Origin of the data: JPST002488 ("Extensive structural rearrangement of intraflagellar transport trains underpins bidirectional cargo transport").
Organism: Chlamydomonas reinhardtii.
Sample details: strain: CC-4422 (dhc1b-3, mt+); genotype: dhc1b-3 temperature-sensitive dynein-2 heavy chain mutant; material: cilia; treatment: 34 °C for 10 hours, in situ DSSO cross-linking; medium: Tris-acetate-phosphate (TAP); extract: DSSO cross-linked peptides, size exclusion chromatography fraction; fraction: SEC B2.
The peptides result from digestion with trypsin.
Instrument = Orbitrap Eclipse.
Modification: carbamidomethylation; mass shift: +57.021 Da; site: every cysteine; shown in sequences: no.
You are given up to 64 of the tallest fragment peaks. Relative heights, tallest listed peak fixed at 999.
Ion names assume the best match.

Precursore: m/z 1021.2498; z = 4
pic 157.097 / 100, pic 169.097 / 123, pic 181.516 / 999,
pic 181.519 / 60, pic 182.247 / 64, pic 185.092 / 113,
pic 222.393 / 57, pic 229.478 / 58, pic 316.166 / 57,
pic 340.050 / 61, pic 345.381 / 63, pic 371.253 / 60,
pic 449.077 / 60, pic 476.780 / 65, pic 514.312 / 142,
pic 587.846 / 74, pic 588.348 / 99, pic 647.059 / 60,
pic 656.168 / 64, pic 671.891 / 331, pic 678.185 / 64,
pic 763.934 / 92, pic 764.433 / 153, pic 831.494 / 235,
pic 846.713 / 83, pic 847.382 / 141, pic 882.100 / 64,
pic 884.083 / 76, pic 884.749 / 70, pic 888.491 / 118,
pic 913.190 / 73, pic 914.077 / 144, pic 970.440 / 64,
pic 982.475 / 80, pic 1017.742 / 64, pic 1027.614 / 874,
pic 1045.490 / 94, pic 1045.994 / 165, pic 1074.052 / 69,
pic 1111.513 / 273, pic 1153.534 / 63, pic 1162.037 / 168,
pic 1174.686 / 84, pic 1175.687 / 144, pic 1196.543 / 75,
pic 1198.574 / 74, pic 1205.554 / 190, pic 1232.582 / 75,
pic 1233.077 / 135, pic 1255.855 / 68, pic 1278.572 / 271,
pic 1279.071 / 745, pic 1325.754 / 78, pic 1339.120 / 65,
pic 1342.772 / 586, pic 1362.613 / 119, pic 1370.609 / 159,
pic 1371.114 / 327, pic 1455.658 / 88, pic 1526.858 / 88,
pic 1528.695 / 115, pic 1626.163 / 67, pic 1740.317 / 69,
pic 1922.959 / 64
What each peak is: 316.166 internal PAF, 514.312 y10++, 587.846 y11++, 588.348 y11++ iso1, 671.891 y13++, 763.934 y15++, 764.433 y15++ iso1, 831.494 y8, 914.077 b23+++, 1027.614 y10, 1045.490 b17++, 1045.994 b17++ iso1, 1174.686 y11, 1278.572 b21++, 1279.071 b21++ iso1, 1325.754 y13-NH3, 1342.772 y13, 1370.609 b23++, 1371.114 b23++ iso1, 1526.858 y15
Leading candidate: ICESIRPDNTDADFRLWM(ox)TSMPSPAFPVSILQGSVK - 0.30; else ICESIRPDNTDADFRLWMTSM(ox)PSPAFPVSILQGSVK - 0.30
Same sequence; the site is what is uncertain.
Observed mass: 4080.970 Da